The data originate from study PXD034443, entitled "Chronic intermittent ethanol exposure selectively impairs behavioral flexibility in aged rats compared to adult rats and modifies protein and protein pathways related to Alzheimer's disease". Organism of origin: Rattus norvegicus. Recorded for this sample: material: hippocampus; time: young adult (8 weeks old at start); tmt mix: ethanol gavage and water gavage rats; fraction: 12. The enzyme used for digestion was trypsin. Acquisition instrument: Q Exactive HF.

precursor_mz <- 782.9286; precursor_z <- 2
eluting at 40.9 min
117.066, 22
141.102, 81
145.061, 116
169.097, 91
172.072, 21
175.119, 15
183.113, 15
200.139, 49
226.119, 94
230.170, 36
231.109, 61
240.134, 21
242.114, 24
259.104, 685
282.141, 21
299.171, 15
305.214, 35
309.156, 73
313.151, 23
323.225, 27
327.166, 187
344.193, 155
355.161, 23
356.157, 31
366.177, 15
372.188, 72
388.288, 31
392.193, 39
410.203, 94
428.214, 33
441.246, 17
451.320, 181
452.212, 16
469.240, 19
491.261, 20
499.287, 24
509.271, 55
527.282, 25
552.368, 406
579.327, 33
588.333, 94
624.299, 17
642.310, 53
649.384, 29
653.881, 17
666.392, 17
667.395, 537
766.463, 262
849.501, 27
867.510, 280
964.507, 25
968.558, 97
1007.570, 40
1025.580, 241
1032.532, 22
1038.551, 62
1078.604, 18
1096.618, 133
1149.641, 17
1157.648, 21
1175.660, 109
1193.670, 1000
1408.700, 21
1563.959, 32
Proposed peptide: SGNIPAGTTVDTK(+304.21) (prob. 0.99)
Theoretical neutral mass: 1563.8429 Da
Matched intensity: 85%
Backbone bonds with an ion: 11 of 12
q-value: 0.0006
What each peak is: 117.066 a2 | 141.102 PA-CO internal | 145.061 b2 | 169.097 PA internal | 172.072 GN internal | 226.119 PAG internal | 231.109 a3 | 259.104 b3 | 305.214 cleaved tag | 327.166 PAGT internal | 344.193 a4 | 355.161 b4-NH3 | 372.188 b4 | 428.214 PAGTT internal | 441.246 a5 | 451.320 y1 | 452.212 b5-NH3 | 469.240 b5 | 527.282 PAGTTV internal | 552.368 y2 | 588.333 y9-H2O(2+) | 649.384 y3-H2O | 653.881 y10(2+) | 667.395 y3 | 766.463 y4 | 849.501 y5-H2O | 867.510 y5 | 968.558 y6 | 1007.570 y7-H2O | 1025.580 y7 | 1078.604 y8-H2O | 1096.618 y8 | 1175.660 y9-H2O | 1193.670 y9